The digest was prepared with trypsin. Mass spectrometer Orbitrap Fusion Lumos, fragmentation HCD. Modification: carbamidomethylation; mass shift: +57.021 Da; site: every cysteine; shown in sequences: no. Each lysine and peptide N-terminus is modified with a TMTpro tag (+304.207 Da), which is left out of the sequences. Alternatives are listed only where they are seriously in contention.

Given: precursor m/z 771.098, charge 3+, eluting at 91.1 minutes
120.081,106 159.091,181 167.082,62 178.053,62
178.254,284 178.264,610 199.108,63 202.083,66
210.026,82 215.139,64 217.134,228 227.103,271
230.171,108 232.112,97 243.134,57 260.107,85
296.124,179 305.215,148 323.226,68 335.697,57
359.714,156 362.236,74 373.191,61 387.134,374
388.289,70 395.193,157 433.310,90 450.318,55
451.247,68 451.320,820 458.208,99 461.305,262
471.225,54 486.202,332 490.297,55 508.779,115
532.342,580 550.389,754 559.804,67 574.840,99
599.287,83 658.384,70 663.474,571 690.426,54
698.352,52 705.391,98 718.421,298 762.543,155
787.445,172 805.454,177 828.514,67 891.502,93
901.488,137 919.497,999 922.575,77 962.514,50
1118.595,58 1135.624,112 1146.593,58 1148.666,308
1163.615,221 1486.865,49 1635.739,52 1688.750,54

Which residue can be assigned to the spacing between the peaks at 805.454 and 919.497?
A residue mass of 114.043, that of asparagine (N), matches the observed gap of 114.043.

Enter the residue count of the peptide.
Length: 15 residues.

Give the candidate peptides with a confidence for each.
GVAWSNPFPECVIVK
Chance of being right: 99%
Alternatives: -

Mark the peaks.
919.497 b6 | 451.320 y1 | 550.389 y2 | 532.342 b3 | 663.474 y3 | 387.134 int(PEC) | 486.202 int(PECV) | 1148.666 y7 | 718.421 b4 | 227.103 int(PE) | 461.305 b2 | 1163.615 b8 | 159.091 imm W | 805.454 b5 | 787.445 b5-H2O | 762.543 y4 | 305.215 whole tag | 901.488 b6-H2O | 1135.624 a8 | 120.081 imm F | 574.840 y7++ | 232.112 int(CV-CO) | 891.502 a6 | 433.310 a2 | 260.107 int(CV) | 599.287 int(PECVI) | 922.575 y5 | 362.236 b1 | 202.083 int(SN) | 199.108 int(PE-CO) | 373.191 int(CVI) | 1146.593 b8-NH3 | 690.426 a4 | 471.225 int(PFPE) | 698.352 int(PECVIV)